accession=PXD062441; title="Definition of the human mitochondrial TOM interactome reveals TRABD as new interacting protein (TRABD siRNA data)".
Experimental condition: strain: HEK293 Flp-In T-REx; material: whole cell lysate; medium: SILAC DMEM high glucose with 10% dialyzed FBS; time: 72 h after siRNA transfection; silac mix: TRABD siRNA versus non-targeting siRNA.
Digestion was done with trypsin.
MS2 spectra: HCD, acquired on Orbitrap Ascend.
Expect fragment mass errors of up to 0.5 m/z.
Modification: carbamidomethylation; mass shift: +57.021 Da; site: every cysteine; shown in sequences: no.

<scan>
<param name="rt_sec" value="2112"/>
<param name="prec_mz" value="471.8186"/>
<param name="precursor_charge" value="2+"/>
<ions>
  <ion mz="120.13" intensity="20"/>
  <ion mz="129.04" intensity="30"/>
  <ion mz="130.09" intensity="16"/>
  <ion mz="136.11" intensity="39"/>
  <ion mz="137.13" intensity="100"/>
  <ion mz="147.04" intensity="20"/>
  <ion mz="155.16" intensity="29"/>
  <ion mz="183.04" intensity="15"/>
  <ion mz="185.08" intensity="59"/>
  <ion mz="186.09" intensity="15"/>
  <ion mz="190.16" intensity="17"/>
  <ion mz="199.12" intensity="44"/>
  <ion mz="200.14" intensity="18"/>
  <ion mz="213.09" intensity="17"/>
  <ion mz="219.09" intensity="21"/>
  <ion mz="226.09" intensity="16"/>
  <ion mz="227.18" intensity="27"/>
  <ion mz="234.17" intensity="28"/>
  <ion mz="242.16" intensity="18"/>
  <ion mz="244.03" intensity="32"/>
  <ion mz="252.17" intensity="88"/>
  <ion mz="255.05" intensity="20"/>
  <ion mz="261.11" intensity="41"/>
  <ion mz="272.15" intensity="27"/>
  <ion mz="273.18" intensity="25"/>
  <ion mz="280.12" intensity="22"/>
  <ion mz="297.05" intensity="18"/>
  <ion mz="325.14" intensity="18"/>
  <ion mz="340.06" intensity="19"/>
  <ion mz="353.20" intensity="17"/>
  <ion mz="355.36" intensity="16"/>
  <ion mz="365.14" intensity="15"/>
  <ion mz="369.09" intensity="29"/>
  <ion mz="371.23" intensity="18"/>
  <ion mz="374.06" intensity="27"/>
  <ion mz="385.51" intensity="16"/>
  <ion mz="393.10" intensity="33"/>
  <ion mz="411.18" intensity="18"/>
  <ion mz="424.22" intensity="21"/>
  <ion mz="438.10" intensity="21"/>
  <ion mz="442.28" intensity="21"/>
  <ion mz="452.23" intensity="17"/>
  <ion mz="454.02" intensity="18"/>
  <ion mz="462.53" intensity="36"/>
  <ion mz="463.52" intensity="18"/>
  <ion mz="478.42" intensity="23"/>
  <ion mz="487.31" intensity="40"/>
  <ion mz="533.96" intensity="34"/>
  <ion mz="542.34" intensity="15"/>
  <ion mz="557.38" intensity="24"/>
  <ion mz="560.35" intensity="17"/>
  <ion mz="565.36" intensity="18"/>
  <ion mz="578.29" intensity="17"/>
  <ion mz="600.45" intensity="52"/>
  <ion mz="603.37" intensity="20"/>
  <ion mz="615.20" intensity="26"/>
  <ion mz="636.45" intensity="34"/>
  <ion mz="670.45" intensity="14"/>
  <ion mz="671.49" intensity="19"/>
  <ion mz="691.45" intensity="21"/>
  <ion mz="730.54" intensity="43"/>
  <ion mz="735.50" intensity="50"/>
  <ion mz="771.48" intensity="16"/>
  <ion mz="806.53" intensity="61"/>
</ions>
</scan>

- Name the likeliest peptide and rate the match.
  1) K(+8.01)AVAISLPK(+8.01) 99%

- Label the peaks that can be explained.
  {"137.13": "y1-H2O", "155.16": "y1", "190.16": "b2-H2O", "234.17": "y2-H2O", "252.17": "y2", "365.14": "y3", "452.23": "y4", "462.53": "precursor-H2O^2", "560.35": "b6-H2O", "565.36": "y5", "636.45": "y6", "691.45": "b7", "735.50": "y7", "771.48": "b8-NH3", "806.53": "y8"}

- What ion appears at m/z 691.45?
  That peak, m/z 691.45, is b7: the first 7 residues (KAVAISL), charge 1+.